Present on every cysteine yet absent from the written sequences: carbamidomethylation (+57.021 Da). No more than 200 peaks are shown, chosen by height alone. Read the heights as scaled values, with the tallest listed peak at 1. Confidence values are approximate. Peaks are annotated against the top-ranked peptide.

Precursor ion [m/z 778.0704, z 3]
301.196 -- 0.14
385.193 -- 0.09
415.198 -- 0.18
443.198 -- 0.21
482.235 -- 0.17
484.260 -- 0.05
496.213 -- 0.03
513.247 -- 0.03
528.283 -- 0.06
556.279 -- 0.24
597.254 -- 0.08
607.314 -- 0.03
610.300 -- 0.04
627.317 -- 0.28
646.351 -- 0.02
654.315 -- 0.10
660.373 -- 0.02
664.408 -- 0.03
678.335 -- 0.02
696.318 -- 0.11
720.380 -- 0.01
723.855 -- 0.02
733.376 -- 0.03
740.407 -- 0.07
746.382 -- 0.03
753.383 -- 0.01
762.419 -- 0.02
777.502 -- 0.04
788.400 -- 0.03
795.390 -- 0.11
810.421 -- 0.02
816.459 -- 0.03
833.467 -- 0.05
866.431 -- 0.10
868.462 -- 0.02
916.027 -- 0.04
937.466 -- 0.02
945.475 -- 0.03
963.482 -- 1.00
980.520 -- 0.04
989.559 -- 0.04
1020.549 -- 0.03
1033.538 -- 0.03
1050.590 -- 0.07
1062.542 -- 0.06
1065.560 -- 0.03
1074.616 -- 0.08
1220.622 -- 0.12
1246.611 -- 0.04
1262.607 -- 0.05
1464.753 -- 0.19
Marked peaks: 597.254 = y5, 696.318 = y6 +V, 795.390 = y7 +V, 866.431 = y8 +A, 963.482 = y9 +P, 1062.542 = y10 +V, 1220.622 = y12 +GT, 1464.753 = y14 +PF, 443.198 = b4, 556.279 = b5 +L, 627.317 = b6 +A, 740.407 = b7 +L, 868.462 = b8 +Q, 945.475 = y9-H2O, 788.400 = y15-NH3²⁺, 415.198 = a4, 528.283 = a5
Plausible peptides:
  [-17.0265]-QPAYLALQPFGTVPAVVDGDYK (prob. 99%)
Precursor error: +4.6 ppm
Cleavages seen: 12 of 21
Protein match: Glutathione S-transferase F9 (GSTF9, O80852)
Protein positions: 41-62
Residues the ladder does not order: Q1-Y4, P9-F10, G11-T12, D18-K22

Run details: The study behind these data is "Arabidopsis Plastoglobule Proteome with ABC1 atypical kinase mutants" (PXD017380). Sample origin: Arabidopsis thaliana. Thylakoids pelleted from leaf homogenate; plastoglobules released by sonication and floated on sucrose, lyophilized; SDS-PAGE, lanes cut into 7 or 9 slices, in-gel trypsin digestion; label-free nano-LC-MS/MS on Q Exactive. Proteins were proteolysed with trypsin. Instrument: Q Exactive.